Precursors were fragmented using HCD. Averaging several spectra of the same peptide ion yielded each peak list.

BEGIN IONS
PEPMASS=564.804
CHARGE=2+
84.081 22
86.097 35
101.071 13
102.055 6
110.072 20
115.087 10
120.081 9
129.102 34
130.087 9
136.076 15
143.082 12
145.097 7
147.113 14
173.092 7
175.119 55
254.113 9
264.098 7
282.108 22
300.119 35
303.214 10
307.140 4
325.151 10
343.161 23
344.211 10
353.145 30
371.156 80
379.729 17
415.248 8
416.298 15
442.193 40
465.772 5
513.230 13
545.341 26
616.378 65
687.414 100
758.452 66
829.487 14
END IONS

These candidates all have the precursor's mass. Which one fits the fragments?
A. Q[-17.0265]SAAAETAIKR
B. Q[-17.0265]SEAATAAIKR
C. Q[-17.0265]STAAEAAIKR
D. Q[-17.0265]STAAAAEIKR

Result: D, Q[-17.0265]STAAAAEIKR. Compare the matched b and y ions: 4 for A, 4 for B, 13 for C and 16 for D.

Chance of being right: 0.99
Peak labels: imm. K-NH3 = 84.081, imm. L/I = 86.097, imm. E = 102.055, int. AA-CO = 115.087, int. AA = 143.082, int. TA-CO = 145.097, int. TA = 173.092, y1 = 175.119, b3-H2O = 282.108, b3 = 300.119, y2 = 303.214, a4 = 343.161, y6^2+ = 344.211, b4-H2O = 353.145, b4 = 371.156, y7^2+ = 379.729, y8^2+ = 415.248, y3 = 416.298, b5 = 442.193, y9^2+ = 465.772, b6 = 513.230, y4 = 545.341, y5 = 616.378, y6 = 687.414, y7 = 758.452, y8 = 829.487